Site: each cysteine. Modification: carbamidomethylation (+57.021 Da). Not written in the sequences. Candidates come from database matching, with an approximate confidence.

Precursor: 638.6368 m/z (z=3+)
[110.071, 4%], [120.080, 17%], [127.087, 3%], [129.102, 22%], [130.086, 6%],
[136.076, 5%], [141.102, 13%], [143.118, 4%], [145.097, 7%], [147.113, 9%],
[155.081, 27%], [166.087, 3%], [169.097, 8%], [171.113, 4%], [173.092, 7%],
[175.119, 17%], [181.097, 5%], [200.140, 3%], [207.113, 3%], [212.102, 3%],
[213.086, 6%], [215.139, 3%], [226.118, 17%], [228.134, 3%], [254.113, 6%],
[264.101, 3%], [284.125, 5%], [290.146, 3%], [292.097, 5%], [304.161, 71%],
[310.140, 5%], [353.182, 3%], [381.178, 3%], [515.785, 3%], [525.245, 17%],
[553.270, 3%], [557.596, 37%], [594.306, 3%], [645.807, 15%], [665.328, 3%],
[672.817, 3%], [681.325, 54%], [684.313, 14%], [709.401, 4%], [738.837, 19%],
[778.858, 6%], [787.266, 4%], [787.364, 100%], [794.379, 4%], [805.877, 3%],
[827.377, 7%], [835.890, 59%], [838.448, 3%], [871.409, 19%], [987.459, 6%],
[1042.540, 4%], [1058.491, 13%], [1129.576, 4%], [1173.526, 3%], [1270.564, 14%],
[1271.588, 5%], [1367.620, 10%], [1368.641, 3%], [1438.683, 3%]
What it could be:
1. ATAPPDAPNREEVFDER, 0.99
PTMs: none; Molecular formula: C81H124N24O30; Monoisotopic mass: 1912.8915 Da; Share of listed intensity explained: 71%; Cleavages seen: 9 of 16; Protein's organism: Homo sapiens; Measured neutral mass: 1912.889 Da; Residues the ladder does not order: A1-T2, P8-E12, V13-D15
Annotation: 120.08 is imm. F; 141.10 is internal AP-CO; 145.10 is a2; 155.08 is b2-H2O; 169.10 is internal AP; 173.09 is b2; 175.12 is y1; 212.10 is internal PN; 213.09 is internal PD; 226.12 is b3-H2O; 284.13 is internal PDA; 304.16 is y2; 310.14 is internal PPD; 381.18 is internal APPD; 557.60 is y14^3; 645.81 is y10^2; 665.33 is y5; 672.82 is y11-NH3^2; 681.33 is y11^2; 738.84 is y12^2; 778.86 is y13-NH3^2; 787.36 is y13^2; 805.88 is b15^2; 827.38 is y14-NH3^2; 835.89 is y14^2; 871.41 is y15^2

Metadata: The origin of the sample is Homo sapiens. The experiment used HCD for fragmentation.